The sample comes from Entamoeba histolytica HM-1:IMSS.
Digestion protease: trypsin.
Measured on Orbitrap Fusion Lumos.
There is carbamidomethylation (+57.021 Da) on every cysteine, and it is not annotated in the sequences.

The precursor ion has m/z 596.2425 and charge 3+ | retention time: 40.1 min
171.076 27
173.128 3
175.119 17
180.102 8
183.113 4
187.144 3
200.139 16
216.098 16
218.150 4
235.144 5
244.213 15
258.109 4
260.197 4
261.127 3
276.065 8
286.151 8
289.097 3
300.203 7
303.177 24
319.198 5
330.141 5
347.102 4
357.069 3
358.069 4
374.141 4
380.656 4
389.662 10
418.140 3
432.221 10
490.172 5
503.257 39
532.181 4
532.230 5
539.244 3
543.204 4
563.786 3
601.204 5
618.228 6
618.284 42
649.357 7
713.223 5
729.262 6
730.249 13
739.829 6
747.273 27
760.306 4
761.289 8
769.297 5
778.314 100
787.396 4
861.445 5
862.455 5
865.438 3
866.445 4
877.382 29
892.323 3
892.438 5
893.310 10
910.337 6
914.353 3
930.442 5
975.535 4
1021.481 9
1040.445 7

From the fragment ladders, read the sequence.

Precursor neutral mass is 1785.706 Da (m/z 596.2425, charge state 3+).

Reading from the C-terminal end, the y series starts at water plus a proton (19.018):
y1 175.119: +156.101 = R
y2 303.177: +128.058 = Q
y3 432.221: +129.044 = E
y4 503.257: +71.036 = A
y5 618.284: +115.027 = D
y6 778.314: +160.030 = C(+57.02)
y7 877.382: +99.068 = V
y8 1040.445: +163.063 = Y
Difference between MH+ and the last y ion: 746.27 = a gap of unknown composition

b series | from N-terminus | start H+ (1.007):
b2 216.098: +215.091 = a gap (could be N + T, or Q + S, in either order)
b3 330.141: +114.043 = N
b4 490.172: +160.031 = C(+57.02)
b5 618.228: +128.056 = Q
b6 747.273: +129.045 = E
b7 910.337: +163.064 = Y

The steps fix [gap 215.091]NCQEYVCDAEQR, where a mass stands for residues that they leave open.

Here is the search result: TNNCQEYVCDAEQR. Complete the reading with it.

The gap of 215.091 is TN, calculated 215.091.
Total: 1785.705 Da calculated, 1785.706 Da from the precursor.

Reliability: confident
Assignments: {"175.12": "y1", "216.10": "b2", "258.11": "int(QE)", "276.07": "int(CD)", "286.15": "y2-NH3", "289.10": "int(CQ)", "303.18": "y2", "330.14": "b3", "347.10": "int(CDA)", "380.66": "y6-H2O(2+)", "389.66": "y6(2+)", "418.14": "int(CQE)", "432.22": "y3", "490.17": "b4", "503.26": "y4", "532.18": "int(NCQE)", "601.20": "b5-NH3", "618.23": "b5", "618.28": "y5", "729.26": "b6-H2O", "730.25": "b6-NH3", "747.27": "b6", "760.31": "y6-H2O", "761.29": "y6-NH3", "778.31": "y6", "877.38": "y7", "892.32": "b7-H2O", "893.31": "b7-NH3", "910.34": "b7", "1040.45": "y8"}